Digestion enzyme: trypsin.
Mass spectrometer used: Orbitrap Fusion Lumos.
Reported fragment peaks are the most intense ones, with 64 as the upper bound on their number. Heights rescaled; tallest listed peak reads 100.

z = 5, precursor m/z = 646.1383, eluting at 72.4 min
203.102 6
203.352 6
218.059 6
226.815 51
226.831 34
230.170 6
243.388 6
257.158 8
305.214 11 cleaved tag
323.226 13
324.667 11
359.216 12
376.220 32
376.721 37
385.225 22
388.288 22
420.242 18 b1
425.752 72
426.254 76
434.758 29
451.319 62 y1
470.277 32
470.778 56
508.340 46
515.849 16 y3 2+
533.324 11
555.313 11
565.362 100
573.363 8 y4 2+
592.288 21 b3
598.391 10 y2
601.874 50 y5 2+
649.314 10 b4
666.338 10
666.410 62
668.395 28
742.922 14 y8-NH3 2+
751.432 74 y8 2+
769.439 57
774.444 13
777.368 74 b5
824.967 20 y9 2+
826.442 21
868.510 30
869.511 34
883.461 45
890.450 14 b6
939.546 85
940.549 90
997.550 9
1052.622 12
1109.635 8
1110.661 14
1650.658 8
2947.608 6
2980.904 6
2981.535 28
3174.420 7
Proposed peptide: (+304.21)-N(+0.98)GDGQITTEDELFGNQGDK(+304.21)FK(+304.21) 99%
PTMs: a TMTpro tag on the N-terminus, deamidation on N1, a TMTpro tag on K19 and a TMTpro tag on K21
Chemical formula: C122[13C]21H223N29[15N]6O48
Monoisotopic mass: 3225.6611 Da
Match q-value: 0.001
Protein's organism: Bdellovibrio bacteriovorus
Precursor neutral mass: 3225.655 Da
Order taken from the database: G2-D3, T7-L12, G14-Q16